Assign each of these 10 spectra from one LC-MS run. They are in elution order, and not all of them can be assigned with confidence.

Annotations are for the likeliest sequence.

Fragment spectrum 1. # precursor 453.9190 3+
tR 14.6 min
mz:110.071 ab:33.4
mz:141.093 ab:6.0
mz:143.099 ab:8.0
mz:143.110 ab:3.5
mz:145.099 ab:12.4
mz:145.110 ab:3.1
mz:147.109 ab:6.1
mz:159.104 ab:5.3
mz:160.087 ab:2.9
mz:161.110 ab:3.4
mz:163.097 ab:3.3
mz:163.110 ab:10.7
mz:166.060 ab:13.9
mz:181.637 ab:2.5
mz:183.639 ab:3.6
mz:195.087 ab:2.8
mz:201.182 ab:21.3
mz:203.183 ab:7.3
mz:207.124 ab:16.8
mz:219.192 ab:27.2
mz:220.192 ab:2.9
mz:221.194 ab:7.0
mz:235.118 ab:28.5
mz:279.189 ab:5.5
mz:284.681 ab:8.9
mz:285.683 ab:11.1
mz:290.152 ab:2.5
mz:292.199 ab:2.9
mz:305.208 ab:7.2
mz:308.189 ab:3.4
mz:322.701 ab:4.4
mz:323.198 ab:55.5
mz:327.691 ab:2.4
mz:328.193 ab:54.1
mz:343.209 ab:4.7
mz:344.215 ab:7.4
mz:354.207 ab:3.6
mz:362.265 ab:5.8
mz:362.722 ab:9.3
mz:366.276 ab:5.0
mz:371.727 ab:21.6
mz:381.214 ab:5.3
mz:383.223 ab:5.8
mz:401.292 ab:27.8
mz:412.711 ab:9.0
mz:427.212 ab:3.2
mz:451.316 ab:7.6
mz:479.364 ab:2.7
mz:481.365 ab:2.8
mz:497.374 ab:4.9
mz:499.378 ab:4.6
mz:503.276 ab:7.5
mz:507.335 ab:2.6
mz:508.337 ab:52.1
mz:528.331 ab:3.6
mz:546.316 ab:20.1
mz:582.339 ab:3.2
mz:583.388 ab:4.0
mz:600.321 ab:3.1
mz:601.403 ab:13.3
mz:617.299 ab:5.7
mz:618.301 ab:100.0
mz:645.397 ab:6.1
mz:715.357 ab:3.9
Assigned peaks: Imm-H = 110.071, y3^2 = 323.198, y4^2 = 371.727, y1 = 451.316, b2 = 503.276, y2 = 508.337, b3 = 618.301, y3 = 645.397, b4 = 715.357
Assignment: (itraq8)-Q(-nh3)SDPHGK(itraq8) [about even, 50%]

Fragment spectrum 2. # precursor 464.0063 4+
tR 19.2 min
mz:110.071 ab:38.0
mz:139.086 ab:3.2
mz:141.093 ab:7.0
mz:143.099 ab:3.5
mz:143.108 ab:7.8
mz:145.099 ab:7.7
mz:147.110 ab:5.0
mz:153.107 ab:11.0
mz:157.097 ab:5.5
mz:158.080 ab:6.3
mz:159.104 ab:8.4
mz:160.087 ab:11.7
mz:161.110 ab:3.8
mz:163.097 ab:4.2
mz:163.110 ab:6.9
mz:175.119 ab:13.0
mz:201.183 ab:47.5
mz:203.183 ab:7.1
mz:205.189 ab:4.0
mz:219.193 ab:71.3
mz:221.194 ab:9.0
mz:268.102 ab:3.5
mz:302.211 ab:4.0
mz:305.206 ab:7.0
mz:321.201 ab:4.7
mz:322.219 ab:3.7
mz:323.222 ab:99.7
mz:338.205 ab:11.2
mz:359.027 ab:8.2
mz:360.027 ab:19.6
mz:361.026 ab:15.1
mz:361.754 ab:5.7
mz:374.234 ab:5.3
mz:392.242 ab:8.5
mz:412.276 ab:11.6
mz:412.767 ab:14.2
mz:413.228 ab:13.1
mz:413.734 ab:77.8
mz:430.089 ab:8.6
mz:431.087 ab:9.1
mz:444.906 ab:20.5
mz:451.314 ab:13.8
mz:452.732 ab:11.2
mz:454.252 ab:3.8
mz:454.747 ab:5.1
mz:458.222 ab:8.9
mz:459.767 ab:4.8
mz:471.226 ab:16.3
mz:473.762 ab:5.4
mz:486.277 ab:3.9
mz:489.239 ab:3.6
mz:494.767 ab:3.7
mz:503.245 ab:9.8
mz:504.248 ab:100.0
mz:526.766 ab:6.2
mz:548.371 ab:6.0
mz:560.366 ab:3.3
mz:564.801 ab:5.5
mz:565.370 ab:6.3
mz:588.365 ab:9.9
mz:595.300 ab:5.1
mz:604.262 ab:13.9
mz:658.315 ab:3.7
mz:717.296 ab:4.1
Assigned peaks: Imm-H = 110.071, b1 = 392.242, y1 = 451.314, b7^2 = 526.766, a3 = 560.366, y7^2 = 564.801, y2 = 565.370, b3 = 588.365, b8^2 = 595.300
Assignment: (itraq8)-SPVHPN(deam)DHVNK(itraq8) [more likely than not, 65%]

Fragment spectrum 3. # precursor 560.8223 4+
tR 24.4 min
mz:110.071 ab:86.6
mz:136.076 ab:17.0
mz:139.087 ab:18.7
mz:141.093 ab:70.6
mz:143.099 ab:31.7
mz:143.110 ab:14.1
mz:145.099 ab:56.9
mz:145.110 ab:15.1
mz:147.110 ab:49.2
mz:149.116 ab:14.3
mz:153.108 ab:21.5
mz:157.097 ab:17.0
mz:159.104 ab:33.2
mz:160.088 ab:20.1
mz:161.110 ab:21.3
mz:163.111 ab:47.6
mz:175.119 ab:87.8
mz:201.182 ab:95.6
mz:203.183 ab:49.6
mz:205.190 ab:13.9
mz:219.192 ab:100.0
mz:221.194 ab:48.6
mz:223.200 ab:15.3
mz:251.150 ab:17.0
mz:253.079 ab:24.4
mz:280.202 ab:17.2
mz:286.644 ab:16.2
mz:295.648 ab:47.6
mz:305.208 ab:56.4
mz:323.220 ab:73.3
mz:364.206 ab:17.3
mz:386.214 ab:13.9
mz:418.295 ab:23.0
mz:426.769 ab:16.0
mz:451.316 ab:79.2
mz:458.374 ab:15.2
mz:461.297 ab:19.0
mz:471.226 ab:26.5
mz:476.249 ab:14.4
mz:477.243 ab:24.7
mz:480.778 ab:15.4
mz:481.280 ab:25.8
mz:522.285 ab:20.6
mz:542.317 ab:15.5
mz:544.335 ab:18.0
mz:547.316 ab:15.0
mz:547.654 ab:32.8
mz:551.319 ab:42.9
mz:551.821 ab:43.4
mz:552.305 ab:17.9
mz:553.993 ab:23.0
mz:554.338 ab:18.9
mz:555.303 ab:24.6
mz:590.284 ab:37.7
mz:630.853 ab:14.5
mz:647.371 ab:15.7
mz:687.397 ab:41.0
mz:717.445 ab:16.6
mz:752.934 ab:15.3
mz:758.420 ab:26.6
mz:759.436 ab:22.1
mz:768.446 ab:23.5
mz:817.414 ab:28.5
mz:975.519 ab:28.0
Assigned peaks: Imm-H = 110.071, intact tag = 305.208, b1 = 418.295, y1 = 451.316, y6^2 = 522.285, b9^2 = 647.371
Assignment: (itraq8)-LESIAQHLPEHTQK(itraq8) with an M+1 precursor [less likely, 30%]

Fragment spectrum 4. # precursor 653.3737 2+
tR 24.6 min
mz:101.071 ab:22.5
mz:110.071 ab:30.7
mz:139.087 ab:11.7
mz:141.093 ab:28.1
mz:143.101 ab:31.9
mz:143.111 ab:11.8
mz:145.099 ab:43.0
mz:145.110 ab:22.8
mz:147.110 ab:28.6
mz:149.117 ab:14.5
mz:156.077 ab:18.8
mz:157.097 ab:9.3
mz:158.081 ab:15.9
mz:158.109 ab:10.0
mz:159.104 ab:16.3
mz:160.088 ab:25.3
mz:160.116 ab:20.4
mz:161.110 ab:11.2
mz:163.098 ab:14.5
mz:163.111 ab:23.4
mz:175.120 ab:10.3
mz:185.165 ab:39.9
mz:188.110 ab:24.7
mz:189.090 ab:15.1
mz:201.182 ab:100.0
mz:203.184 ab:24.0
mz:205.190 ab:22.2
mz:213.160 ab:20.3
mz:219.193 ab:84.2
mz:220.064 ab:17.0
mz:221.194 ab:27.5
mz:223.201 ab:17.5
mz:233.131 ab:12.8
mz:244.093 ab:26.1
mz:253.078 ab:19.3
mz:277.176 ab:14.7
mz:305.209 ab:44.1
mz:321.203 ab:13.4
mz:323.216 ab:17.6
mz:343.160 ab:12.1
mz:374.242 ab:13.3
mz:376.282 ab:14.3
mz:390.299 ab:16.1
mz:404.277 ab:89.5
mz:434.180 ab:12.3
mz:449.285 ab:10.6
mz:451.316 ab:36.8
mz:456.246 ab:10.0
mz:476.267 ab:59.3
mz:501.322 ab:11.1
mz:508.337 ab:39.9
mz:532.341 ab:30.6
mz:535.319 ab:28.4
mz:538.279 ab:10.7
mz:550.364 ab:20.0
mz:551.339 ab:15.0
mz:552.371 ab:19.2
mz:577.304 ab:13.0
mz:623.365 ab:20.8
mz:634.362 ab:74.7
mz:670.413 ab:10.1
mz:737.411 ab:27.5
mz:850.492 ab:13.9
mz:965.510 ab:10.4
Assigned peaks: Imm-Q = 101.071, a2 = 185.165, b2 = 213.160, y1 = 451.316, b4 = 456.246, y2 = 508.337, y7-H2O^2 = 538.279, y3 = 623.365, y4 = 737.411, y5 = 850.492, y6 = 965.510
Assignment: LVQDLNDGK(itraq8) [highly likely, 90%]
Calculated mass: 1304.7243 Da | Order taken from the database: L1-V2

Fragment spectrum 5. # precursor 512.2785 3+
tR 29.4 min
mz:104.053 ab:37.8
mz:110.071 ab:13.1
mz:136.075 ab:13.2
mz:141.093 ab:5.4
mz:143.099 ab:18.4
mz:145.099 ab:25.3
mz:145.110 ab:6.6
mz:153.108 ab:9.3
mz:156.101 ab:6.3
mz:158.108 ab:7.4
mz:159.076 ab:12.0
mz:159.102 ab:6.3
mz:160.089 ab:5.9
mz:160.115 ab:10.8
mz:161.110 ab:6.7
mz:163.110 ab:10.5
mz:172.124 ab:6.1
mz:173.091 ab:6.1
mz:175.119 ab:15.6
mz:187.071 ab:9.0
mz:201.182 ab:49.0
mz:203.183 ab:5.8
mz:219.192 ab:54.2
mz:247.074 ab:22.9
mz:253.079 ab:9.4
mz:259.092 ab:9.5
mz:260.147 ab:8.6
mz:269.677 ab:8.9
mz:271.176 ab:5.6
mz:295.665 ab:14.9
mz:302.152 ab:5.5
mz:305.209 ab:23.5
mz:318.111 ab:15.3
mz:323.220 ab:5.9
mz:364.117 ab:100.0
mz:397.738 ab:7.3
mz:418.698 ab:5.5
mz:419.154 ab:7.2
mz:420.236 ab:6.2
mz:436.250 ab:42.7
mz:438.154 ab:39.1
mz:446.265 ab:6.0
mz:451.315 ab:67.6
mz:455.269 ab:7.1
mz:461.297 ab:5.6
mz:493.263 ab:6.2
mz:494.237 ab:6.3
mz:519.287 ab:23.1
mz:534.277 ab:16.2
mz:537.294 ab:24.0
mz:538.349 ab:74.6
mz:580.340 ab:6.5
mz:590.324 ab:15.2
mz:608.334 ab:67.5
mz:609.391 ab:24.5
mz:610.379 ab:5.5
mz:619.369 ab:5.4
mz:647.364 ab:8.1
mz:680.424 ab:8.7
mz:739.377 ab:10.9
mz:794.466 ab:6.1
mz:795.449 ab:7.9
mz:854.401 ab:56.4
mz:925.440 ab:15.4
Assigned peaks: Imm-M = 104.053, AS internal = 159.076, TA internal = 173.091, DA internal = 187.071, MD internal = 247.074, y2^2 = 269.677, intact tag = 305.209, AMD internal = 318.111, b1 = 436.250, y1 = 451.315, b2-H2O = 519.287, b2 = 537.294, y2 = 538.349, a3 = 580.340, b3-H2O = 590.324, b3 = 608.334, y3 = 609.391, y4 = 680.424, b4 = 739.377, y5 = 795.449, b5 = 854.401, b6 = 925.440
Assignment: (itraq8)-MTAMDAASK(itraq8) with an M+1 precursor [almost certain, 99%]
Calculated mass: 1532.8152 Da | Order taken from the database: none

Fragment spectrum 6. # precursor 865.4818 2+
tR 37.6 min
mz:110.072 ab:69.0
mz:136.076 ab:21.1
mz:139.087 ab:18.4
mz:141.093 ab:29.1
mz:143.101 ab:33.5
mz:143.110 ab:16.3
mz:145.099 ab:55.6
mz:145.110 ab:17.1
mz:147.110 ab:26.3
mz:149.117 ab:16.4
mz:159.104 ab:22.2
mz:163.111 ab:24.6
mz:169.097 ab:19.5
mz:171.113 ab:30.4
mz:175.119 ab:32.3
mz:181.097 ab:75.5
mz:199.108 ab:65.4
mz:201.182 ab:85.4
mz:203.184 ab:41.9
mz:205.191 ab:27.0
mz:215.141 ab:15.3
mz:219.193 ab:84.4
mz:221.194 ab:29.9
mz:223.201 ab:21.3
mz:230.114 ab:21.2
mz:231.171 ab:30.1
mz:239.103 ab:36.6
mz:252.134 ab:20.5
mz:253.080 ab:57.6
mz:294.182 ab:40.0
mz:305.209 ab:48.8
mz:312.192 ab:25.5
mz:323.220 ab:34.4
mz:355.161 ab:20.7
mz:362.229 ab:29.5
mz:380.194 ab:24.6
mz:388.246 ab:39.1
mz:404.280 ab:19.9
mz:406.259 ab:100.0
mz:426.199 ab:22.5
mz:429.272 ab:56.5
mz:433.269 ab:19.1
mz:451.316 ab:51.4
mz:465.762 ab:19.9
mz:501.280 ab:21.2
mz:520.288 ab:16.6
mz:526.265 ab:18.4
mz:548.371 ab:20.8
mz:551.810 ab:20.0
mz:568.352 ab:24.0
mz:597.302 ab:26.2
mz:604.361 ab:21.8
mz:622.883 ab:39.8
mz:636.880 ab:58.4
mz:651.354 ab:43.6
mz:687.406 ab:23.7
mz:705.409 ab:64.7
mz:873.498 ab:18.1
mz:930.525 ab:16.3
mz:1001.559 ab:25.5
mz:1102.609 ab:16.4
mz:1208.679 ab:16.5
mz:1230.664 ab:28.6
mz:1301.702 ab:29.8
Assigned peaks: GAT internal = 230.114, y2 = 231.171, PTI-H2O internal = 294.182, PTI internal = 312.192, b1 = 406.259, y4 = 429.272, PAGATQ internal = 526.265, b3 = 604.361, b4-H2O = 687.406, b4 = 705.409, b6 = 873.498, b7 = 930.525, b8 = 1001.559, b9 = 1102.609, b10 = 1230.664, b11 = 1301.702
Assignment: (itraq8)-TPTTPAGATQAPTIV [almost certain, 99%]
Calculated mass: 1728.9565 Da | Order taken from the database: P2-T3, P5-A6, P12-T13, I14-V15

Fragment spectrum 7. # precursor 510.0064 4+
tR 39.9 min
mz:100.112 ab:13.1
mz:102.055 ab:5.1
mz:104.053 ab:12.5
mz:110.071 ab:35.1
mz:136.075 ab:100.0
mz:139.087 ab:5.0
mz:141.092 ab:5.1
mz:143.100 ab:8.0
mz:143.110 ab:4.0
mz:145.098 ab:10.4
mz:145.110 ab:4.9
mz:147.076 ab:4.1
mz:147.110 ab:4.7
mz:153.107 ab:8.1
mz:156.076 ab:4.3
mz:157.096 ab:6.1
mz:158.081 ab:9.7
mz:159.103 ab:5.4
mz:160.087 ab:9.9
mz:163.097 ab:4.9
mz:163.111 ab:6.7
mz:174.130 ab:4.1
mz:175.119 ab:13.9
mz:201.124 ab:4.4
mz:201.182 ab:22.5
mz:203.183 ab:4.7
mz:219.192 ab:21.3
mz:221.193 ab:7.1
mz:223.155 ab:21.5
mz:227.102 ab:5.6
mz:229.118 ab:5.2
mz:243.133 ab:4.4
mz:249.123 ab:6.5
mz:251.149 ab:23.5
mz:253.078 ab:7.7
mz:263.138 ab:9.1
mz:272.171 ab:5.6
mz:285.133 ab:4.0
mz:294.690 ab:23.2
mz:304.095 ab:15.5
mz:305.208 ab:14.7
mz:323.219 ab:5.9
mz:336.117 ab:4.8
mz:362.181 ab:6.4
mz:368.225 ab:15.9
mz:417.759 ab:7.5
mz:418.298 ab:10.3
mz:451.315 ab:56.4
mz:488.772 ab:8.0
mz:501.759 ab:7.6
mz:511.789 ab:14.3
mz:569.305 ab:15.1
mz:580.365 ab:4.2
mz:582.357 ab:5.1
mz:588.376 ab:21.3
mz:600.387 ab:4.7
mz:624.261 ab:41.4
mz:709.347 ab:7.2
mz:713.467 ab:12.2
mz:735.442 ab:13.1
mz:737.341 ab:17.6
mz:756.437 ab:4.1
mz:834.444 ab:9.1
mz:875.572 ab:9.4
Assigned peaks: Imm-E = 102.055, Imm-M = 104.053, Imm-H = 110.071, Imm-Y = 136.075, DL-CO internal = 201.124, a2 = 223.155, DL internal = 229.118, IE internal = 243.133, b2 = 251.149, FH internal = 285.133, y2^2 = 294.690, DGM internal = 304.095, YDG internal = 336.117, b3-H2O = 362.181, y3^2 = 368.225, y4^2 = 417.759, y1 = 451.315, y6^2 = 511.789, y7^2 = 569.305, y2 = 588.376, b5 = 624.261, a6 = 709.347, y3 = 735.442, b6 = 737.341
Assignment: HIEEDLYDGMVFHK(itraq8) [almost certain, 99%]
Calculated mass: 2035.9980 Da | Order taken from the database: H1-I2, E3-D5, G9-M10

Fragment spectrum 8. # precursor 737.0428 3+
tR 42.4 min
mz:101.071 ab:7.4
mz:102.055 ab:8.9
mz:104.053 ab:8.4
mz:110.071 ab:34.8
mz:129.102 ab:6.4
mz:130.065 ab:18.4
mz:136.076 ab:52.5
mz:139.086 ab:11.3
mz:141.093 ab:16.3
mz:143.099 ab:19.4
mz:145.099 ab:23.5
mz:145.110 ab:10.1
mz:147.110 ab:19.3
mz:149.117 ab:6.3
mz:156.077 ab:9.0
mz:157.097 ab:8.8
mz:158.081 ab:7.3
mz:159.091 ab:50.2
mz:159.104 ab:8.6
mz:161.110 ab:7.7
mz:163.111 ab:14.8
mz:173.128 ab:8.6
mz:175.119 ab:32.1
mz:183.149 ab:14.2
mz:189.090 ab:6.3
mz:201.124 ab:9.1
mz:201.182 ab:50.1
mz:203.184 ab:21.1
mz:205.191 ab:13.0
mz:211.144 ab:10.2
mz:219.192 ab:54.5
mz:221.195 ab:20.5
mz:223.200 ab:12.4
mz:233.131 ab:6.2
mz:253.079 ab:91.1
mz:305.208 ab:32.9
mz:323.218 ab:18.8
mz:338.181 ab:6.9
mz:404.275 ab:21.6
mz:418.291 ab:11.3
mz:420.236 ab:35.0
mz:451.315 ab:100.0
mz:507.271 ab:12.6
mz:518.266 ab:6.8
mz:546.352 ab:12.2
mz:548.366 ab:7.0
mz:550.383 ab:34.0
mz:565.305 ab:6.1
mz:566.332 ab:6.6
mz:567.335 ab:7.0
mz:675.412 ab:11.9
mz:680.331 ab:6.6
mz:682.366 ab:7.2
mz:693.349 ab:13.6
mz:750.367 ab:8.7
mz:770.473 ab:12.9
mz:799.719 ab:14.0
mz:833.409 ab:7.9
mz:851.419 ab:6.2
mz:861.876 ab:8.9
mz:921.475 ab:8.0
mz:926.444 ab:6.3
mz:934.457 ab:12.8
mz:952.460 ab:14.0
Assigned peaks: Imm-E = 102.055, Imm-Y = 136.076, Imm-W = 159.091, intact tag = 305.208, b1 = 420.236, y1 = 451.315, b2 = 507.271, y2 = 550.383, b3 = 693.349, b4 = 750.367, y4 = 770.473, b5-H2O = 833.409, b5 = 851.419, b6-H2O = 934.457, b6 = 952.460
Assignment: (itraq8)-N(deam)SWGTTWGDEGYVK(itraq8) [almost certain, 99%]
Calculated mass: 2208.0949 Da | Order taken from the database: W7-E10, G11-Y12

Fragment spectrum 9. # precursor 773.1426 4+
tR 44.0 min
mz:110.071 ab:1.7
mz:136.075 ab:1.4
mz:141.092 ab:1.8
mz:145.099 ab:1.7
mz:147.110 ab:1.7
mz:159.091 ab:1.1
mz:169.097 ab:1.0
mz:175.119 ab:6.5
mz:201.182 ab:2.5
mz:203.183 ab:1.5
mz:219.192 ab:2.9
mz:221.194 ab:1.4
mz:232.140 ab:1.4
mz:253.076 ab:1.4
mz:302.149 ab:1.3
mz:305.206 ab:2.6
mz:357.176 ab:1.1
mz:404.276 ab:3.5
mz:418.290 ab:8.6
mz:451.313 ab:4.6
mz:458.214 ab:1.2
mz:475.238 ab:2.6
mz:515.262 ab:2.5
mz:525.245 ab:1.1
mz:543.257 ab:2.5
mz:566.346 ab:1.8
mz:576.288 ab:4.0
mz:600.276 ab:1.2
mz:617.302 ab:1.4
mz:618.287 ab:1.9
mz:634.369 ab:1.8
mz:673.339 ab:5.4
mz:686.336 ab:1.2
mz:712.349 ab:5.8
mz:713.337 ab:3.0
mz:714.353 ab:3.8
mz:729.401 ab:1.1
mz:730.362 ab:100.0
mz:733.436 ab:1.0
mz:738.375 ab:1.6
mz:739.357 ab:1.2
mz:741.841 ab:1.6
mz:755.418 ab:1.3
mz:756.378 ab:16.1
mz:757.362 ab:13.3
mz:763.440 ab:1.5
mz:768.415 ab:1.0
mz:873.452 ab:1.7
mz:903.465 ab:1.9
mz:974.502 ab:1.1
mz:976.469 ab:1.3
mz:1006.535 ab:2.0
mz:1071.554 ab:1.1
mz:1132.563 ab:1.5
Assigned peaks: Imm-Y = 136.075, b1 = 404.276, y1 = 451.313, y2 = 566.346, b3 = 634.369, y9-NH3^2 = 714.353, y3 = 729.401, b4 = 733.436, y5 = 976.469, b7 = 1006.535
Assignment: (itraq8)-VTEVN(deam)SAVEDQPALINQSC(cam)YDK(itraq8) [more likely than not, 75%]

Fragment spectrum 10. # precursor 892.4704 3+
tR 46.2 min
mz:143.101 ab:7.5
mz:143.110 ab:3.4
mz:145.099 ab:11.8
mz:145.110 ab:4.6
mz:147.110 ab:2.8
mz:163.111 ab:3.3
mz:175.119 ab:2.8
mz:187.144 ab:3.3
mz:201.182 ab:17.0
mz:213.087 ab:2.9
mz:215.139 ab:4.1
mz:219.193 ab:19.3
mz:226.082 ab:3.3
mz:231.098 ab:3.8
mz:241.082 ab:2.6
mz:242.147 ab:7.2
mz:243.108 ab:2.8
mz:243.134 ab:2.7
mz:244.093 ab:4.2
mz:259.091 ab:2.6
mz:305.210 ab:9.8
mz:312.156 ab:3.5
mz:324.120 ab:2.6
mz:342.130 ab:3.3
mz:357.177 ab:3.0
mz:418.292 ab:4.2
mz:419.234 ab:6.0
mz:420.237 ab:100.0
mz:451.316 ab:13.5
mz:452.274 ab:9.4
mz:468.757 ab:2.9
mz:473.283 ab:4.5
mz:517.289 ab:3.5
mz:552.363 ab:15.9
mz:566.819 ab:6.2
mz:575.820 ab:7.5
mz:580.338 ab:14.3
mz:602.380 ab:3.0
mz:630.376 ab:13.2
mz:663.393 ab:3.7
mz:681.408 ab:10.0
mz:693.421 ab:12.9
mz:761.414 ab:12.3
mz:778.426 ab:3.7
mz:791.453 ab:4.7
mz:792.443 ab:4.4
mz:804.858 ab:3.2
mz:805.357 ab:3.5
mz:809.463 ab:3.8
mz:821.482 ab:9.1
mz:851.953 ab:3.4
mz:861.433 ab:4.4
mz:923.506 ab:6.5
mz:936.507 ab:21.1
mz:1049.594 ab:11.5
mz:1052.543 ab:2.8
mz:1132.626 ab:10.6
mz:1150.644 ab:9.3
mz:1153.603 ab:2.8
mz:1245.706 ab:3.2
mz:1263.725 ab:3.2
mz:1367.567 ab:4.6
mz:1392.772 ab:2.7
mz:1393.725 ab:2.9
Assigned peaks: intact tag = 305.210, IQD internal = 357.177, y1 = 451.316, b1 = 452.274, y2 = 552.363, b2 = 580.338, y3-H2O = 663.393, y3 = 681.408, b3 = 693.421, y4-H2O = 791.453, y4-NH3 = 792.443, y4 = 809.463, b4 = 821.482, y12-NH3^2 = 861.433, y5 = 923.506, b5 = 936.507, b6 = 1049.594, y6 = 1052.543, b7-H2O = 1132.626, b7 = 1150.644, y7 = 1153.603, b8-H2O = 1245.706, b8 = 1263.725, b9 = 1392.772
Assignment: (itraq8)-FQIQDITIEETENQETK(itraq8) with an M+1 precursor [almost certain, 99%]
Calculated mass: 2673.3959 Da | Order taken from the database: none

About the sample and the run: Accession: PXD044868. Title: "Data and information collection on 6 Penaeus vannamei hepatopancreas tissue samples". The sample derives from Penaeus vannamei. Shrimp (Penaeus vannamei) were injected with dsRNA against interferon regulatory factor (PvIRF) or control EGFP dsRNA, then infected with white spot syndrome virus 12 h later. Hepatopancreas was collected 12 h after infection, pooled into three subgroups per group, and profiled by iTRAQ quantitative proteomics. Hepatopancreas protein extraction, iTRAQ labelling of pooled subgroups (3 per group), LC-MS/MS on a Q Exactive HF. Sample conditions: material: hepatopancreas; treatment: white spot syndrome virus infection; time: 12 h post infection. Enzymatic digestion was performed using trypsin. Spectra from Q Exactive HF.